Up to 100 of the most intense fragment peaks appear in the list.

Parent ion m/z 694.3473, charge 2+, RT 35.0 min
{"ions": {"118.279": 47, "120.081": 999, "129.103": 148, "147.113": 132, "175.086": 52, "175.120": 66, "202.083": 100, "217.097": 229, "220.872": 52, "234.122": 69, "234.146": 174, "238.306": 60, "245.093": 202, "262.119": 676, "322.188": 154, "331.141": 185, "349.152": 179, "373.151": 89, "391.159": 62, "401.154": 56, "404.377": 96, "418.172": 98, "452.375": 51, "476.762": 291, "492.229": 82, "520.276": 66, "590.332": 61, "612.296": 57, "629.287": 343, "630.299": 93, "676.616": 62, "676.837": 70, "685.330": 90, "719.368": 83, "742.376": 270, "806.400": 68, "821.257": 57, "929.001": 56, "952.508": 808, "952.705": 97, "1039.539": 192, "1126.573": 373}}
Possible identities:
* FNSSPILHEESK 0.99
Calculated mass: 1386.6779 Da; Mass error: +1.5 ppm; Matched intensity: 78%; Protein's organism: Saccharomyces cerevisiae; Residues whose order the peaks leave open: F1-N2, P5-I6
Ions assigned:
y1: 147.113
y2: 234.146
y4: 492.229
y5: 629.287
y6: 742.376
y8: 952.508
y8^2: 476.762
y9: 1039.539
y9^2: 520.276
y10: 1126.573
b2: 262.119
b3: 349.152
y1-18: 129.103
b2-17: 245.093
b3-18: 331.141
b4-18: 418.172
b11-18^2: 612.296
a2: 234.122
precursor-18^2: 685.330
int NS: 202.083
int PILHE: 590.332
Imm-F: 120.081

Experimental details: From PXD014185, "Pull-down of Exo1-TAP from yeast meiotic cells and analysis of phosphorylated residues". organism=Saccharomyces cerevisiae. The sample: strain: VBD2070; material: meiotic cells; genotype: ndt80 deletion, Exo1-TAP, inducible CDC5; treatment: CDC5 induction; time: 8 h 15 min in meiosis (1 h 15 min after CDC5 induction); medium: sporulation medium; extract: Exo1-TAP pull-down, excised gel band. Protease used: trypsin. Instrument used: Q Exactive HF-X. Fragmentation used: HCD.